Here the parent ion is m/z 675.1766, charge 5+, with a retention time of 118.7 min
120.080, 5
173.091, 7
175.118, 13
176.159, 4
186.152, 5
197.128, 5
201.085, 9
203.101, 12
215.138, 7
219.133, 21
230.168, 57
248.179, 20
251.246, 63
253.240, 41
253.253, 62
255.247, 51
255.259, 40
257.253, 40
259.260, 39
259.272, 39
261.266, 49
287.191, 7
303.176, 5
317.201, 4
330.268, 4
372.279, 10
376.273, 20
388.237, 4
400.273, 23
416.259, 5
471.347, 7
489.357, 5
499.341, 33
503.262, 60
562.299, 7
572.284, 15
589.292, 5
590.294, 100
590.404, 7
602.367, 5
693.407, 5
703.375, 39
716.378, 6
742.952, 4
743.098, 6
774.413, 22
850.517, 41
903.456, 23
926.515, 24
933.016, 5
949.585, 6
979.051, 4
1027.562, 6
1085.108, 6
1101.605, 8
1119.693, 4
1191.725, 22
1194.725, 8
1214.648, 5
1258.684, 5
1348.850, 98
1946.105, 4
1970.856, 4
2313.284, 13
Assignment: [TMT6plex]-SADSLAEIEEQEK[TMT6plex]VK[TMT6plex]TPLYHIQR [very high, 99%]
Modified residues: a TMT 6/10/11-plex tag on the N-terminus, a TMT 6/10/11-plex tag on K13 and a TMT 6/10/11-plex tag on K15
Formula: C141[13C]12H250N35[15N]3O46
From protein: ZP domain-containing protein (MGAL_10B089244, A0A8B6GJD2)
Location: 313-335
Taxon: Mytilus galloprovincialis
Observed mass: 3370.847 Da
Fragment assignments:
120.080, 5 = unknown
173.091, 7 = unknown
175.118, 13 = y1
176.159, 4 = unknown
186.152, 5 = unknown
197.128, 5 = unknown
201.085, 9 = unknown
203.101, 12 = unknown
215.138, 7 = unknown
219.133, 21 = unknown
230.168, 57 = cleaved tag
248.179, 20 = unknown
251.246, 63 = unknown
253.240, 41 = unknown
253.253, 62 = unknown
255.247, 51 = unknown
255.259, 40 = unknown
257.253, 40 = unknown
259.260, 39 = unknown
259.272, 39 = unknown
261.266, 49 = unknown
287.191, 7 = unknown
303.176, 5 = y2
317.201, 4 = b1
330.268, 4 = unknown
372.279, 10 = unknown
376.273, 20 = unknown
388.237, 4 = b2
400.273, 23 = unknown
416.259, 5 = y3
471.347, 7 = unknown
489.357, 5 = unknown
499.341, 33 = unknown
503.262, 60 = b3
562.299, 7 = a4
572.284, 15 = b4-18
589.292, 5 = unknown
590.294, 100 = b4
590.404, 7 = unknown
602.367, 5 = unknown
693.407, 5 = unknown
703.375, 39 = b5
716.378, 6 = y5
742.952, 4 = unknown
743.098, 6 = y14(3+)
774.413, 22 = b6
850.517, 41 = unknown
903.456, 23 = b7
926.515, 24 = y7
933.016, 5 = unknown
949.585, 6 = unknown
979.051, 4 = unknown
1027.562, 6 = y8
1085.108, 6 = unknown
1101.605, 8 = unknown
1119.693, 4 = unknown
1191.725, 22 = unknown
1194.725, 8 = unknown
1214.648, 5 = unknown
1258.684, 5 = unknown
1348.850, 98 = unknown
1946.105, 4 = unknown
1970.856, 4 = unknown
2313.284, 13 = unknown

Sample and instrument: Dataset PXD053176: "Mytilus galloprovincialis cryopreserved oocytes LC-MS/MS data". Source organism: Mytilus galloprovincialis. Protein digestion was performed with trypsin. Instrument for these spectra: LTQ Orbitrap Elite.